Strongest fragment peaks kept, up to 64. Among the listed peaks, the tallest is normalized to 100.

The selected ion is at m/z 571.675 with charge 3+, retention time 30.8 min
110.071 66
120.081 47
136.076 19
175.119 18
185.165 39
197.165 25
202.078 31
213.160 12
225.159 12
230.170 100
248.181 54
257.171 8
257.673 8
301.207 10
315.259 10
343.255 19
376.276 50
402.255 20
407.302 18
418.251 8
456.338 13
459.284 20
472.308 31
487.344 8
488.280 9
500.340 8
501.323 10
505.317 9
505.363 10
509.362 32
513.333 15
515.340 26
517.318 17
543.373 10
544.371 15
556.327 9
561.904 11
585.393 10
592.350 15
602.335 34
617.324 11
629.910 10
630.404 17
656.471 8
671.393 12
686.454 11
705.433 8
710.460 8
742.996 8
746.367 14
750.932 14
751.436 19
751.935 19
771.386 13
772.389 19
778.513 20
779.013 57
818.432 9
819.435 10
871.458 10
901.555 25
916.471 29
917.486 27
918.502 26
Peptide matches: {"VINK[+229.1629]IGIEEAIER": "85%"}
Mods: a TMT 6/10/11-plex tag on K4; Calculated monoisotopic mass: 1712.0035 Da; Share of listed intensity explained: 23%; Bond coverage: 7 of 12; Protein: Large ribosomal subunit protein bL28 (rpmB, A0A1Z3W4J5); Protein positions: 58-70; Neutral mass: 1712.003 Da; Residues the ladder does not order: V1-I2, N3-I5, G6-I7, A10-I11
Fragment ions: y(1) at 175.12, y(4) at 488.28, y(5) at 617.32, y(6) at 746.37, y(8) at 916.47, y(11)^2 at 750.93, b(2) at 213.16, b(11)^2 at 705.43, a(2) at 185.17, intact tag at 230.17, y(11)^2+i at 751.44, y(11)^2+2i at 751.94

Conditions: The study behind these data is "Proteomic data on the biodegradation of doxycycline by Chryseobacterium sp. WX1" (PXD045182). Origin (species): Chryseobacterium sp. P567. The protein sample was treated with trypsin for digestion. The spectra come from Orbitrap Exploris 480, and fragmentation was by HCD.